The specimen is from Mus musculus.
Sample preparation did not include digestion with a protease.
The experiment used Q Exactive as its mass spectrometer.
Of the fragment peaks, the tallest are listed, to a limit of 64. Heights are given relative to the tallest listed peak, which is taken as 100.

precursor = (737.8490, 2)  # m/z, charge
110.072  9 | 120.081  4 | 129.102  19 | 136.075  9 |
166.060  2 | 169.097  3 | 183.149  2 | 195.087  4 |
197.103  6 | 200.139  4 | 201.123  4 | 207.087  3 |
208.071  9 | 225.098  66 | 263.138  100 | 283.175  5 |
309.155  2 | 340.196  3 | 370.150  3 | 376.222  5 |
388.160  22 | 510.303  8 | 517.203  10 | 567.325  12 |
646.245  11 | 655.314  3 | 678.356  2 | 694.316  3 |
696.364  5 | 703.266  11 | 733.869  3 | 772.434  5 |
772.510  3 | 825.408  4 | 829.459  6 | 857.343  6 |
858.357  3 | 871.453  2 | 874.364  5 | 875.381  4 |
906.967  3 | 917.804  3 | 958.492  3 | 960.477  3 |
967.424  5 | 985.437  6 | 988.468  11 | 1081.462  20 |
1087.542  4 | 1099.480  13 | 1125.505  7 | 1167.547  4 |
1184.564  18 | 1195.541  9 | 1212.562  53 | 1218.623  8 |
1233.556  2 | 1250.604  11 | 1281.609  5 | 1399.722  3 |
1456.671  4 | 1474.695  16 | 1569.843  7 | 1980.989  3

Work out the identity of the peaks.
110.072  imm. H
120.081  imm. F
136.075  imm. Y
197.103  a(2)
207.087  b(2)-H2O
225.098  b(2)
263.138  y(2)
283.175  PGK internal
340.196  GPGK internal
370.150  b(3)-H2O
376.222  y(3)
388.160  b(3)
510.303  PGKNL internal
517.203  b(4)
646.245  b(5)
655.314  b(12)²⁺
703.266  b(6)
772.434  y(7)
829.459  y(8)
857.343  b(8)
958.492  y(9)
967.424  b(9)-H2O
985.437  b(9)
1081.462  b(10)-H2O
1087.542  y(10)
1099.480  b(10)
1184.564  a(11)
1195.541  b(11)-NH3
1212.562  b(11)
1250.604  y(11)
1474.695  p

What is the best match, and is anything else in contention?
SHYEEGPGKNLPF, probability 0.99